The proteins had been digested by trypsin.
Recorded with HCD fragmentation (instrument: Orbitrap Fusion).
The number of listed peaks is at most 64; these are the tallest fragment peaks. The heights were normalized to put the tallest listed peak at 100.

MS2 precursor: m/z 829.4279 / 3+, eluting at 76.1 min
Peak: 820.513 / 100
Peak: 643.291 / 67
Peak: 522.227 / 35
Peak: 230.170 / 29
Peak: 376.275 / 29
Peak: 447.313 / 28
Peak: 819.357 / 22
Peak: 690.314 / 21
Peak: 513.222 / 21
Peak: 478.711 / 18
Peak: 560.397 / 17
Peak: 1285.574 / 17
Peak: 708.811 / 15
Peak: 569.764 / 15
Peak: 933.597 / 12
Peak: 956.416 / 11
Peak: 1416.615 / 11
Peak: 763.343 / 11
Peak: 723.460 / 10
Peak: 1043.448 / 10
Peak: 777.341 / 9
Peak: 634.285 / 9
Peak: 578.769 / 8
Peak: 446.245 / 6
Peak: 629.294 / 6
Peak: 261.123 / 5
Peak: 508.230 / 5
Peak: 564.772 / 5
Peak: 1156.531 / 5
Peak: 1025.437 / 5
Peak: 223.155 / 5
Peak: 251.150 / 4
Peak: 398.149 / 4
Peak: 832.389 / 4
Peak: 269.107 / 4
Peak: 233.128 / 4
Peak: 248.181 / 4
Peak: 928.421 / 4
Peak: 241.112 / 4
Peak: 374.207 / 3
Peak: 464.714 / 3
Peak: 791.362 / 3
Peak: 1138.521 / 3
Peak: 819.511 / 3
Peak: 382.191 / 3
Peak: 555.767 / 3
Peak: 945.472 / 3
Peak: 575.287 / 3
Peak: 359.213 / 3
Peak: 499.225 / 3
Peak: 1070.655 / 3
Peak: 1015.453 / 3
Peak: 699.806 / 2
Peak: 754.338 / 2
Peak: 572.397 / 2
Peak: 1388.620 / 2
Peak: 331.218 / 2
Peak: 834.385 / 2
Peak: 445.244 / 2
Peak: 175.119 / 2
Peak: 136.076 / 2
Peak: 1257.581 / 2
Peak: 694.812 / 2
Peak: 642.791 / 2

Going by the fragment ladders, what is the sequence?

Precursor m/z = 829.4279, charge = 3+, neutral mass = 2485.262 Da.

y ladder (C-terminus first), start = water + proton (19.018):
y1 376.275: +357.257 = K(+229.16)
y2 447.313: +71.038 = A
y3 560.397: +113.084 = L/I
y4 723.460: +163.063 = Y
y5 820.513: +97.053 = P
y6 933.597: +113.084 = L/I
y7 1070.655: +137.058 = H
Intact peptide (MH+) less the final y ion: 1415.61 = residues not identified by this step

Beginning at a proton (1.007), read the b ions from the N-terminus:
b1 331.218: +330.211 = T with the terminal +229.16
b2 446.245: +115.027 = D
b3 575.287: +129.042 = E
b4 690.314: +115.027 = D
b5 819.357: +129.043 = E
b6 956.416: +137.059 = H
b7 1043.448: +87.032 = S
b8 1156.531: +113.083 = L/I
b9 1285.574: +129.043 = E
b10 1416.615: +131.041 = M

The peptide assignment is (+229.16)-TDEDEHSIEMHLPYIAK(+229.16), for which the calculated mass is 2485.256 Da. Note that the steps do not separate L from I.

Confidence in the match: 99%
Assignments: 376.28 is y_1 +K(+229.16) | 447.31 is y_2 +A | 560.40 is y_3 +I | 723.46 is y_4 +Y | 820.51 is y_5 +P | 933.60 is y_6 +L | 1070.66 is y_7 +H | 331.22 is b_1 +(+229.16)-T | 446.25 is b_2 +D | 575.29 is b_3 +E | 690.31 is b_4 +D | 819.36 is b_5 +E | 956.42 is b_6 +H | 478.71 is b_6 2+ | 1043.45 is b_7 +S | 522.23 is b_7 2+ | 1156.53 is b_8 +I | 578.77 is b_8 2+ | 1285.57 is b_9 +E | 643.29 is b_9 2+ | 1416.62 is b_10 +M | 708.81 is b_10 2+ | 777.34 is b_11 2+ +H | 1025.44 is b_7-H2O | 513.22 is b_7-H2O 2+ | 1138.52 is b_8-H2O | 569.76 is b_8-H2O 2+ | 634.29 is b_9-H2O 2+ | 699.81 is b_10-H2O 2+ | 791.36 is a_5 | 928.42 is a_6 | 1015.45 is a_7 | 1257.58 is a_9 | 1388.62 is a_10 | 223.16 is int(HL-CO) | 233.13 is int(PY-CO) | 241.11 is int(MH-CO) | 251.15 is int(HL) | 261.12 is int(PY) | 269.11 is int(MH) | 374.21 is int(LPY) | 382.19 is int(MHL) | 398.15 is int(EMH) | 445.24 is int(PYIA) | 136.08 is immonium Y | 230.17 is intact tag